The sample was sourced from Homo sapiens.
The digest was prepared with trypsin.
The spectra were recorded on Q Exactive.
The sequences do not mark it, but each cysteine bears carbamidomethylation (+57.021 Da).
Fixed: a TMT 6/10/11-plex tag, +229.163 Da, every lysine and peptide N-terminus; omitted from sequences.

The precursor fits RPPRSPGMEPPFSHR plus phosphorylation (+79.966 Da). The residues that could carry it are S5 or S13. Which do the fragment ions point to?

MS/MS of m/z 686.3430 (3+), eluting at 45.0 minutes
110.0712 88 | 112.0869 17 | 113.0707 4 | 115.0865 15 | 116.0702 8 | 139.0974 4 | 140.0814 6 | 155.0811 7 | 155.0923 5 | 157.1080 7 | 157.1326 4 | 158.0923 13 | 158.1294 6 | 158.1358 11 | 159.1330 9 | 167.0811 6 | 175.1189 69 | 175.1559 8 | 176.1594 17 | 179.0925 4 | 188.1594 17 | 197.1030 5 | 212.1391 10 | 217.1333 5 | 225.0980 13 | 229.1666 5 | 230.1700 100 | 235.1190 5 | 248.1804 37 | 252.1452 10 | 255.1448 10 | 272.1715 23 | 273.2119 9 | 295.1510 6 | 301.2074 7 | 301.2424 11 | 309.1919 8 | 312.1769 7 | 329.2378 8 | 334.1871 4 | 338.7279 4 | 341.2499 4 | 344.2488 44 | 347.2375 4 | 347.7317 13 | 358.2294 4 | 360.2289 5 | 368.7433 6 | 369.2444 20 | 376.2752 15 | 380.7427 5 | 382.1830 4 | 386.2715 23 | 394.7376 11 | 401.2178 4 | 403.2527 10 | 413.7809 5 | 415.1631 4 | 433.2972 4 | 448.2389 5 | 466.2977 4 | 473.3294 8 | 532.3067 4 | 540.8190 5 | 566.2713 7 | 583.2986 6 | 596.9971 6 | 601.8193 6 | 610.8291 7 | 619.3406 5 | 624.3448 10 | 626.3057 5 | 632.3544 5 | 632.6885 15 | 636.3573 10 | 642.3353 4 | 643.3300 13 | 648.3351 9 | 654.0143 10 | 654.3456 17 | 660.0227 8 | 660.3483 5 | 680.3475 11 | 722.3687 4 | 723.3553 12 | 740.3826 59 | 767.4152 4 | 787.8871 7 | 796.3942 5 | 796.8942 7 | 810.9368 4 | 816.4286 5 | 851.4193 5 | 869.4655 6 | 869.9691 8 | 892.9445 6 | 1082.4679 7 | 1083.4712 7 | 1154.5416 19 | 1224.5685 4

So it is S5: RPPRS[+79.9663]PGMEPPFSHR. With the modification on S5 there is a fit to y5 at 643.3300, y6 at 740.3826 and y10 at 1154.5416; with it on S13 there is not.

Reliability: very high, 99%
Fragment assignments: 110.0712 -> Imm-H; 112.0869 -> Imm-R-NH3; 157.1080 -> y1-H2O; 158.0923 -> y1-NH3; 175.1189 -> y1; 230.1700 -> tag ion; 295.1510 -> y2-NH3; 312.1769 -> y2; 360.2289 -> b4-NH3^2; 368.7433 -> b4^2; 382.1830 -> y3-NH3; 386.2715 -> b1; 403.2527 -> b5-H3PO4^2; 415.1631 -> internal PGME; 466.2977 -> b2-NH3; 566.2713 -> internal PPFSH; 626.3057 -> y5-NH3; 643.3300 -> y5; 722.3687 -> y6-H2O; 723.3553 -> y6-NH3; 740.3826 -> y6; 851.4193 -> y7-H2O; 1154.5416 -> y10